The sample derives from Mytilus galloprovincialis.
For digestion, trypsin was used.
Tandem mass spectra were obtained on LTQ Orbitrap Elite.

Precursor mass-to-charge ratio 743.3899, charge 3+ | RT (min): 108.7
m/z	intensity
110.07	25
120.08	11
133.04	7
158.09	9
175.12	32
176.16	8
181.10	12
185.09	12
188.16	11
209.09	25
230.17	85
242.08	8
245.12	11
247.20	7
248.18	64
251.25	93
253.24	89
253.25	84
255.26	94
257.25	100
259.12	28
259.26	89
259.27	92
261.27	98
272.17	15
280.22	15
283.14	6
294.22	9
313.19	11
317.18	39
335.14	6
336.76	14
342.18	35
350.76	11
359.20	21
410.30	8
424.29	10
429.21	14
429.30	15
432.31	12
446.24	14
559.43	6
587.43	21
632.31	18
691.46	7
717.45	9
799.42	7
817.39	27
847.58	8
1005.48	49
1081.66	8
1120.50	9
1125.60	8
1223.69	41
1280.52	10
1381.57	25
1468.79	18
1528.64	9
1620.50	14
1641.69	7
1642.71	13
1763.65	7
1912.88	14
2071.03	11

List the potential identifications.
(tmt)-K(tmt)LFTC(cam)DSTGQWSPSR
Assignment confidence: near certain, 99%

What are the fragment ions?
  230.17 tag ion
  1005.48 y9
  1223.69 b6
  342.18 y3-NH3
  175.12 y1
  817.39 y7
  587.43 b1
  359.20 y3
  632.31 y5
  1468.79 b9
  446.24 y4
  429.21 y4-NH3
  245.12 y2-NH3
  120.08 imm(F)
  350.76 b2²⁺
  424.29 b3²⁺
  1280.52 y11
  1120.50 y10
  1528.64 y13
  158.09 y1-NH3
  294.22 b1²⁺
  847.58 b3
  133.04 imm(C(cam))
  559.43 a1

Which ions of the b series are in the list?
b1, b2, b3, b6 and b9.

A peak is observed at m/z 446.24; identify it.
The ion observed at m/z 446.24 is y4. It represents the last 4 residues (SPSR), charge 1+.

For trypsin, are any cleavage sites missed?
1 missed: after K1.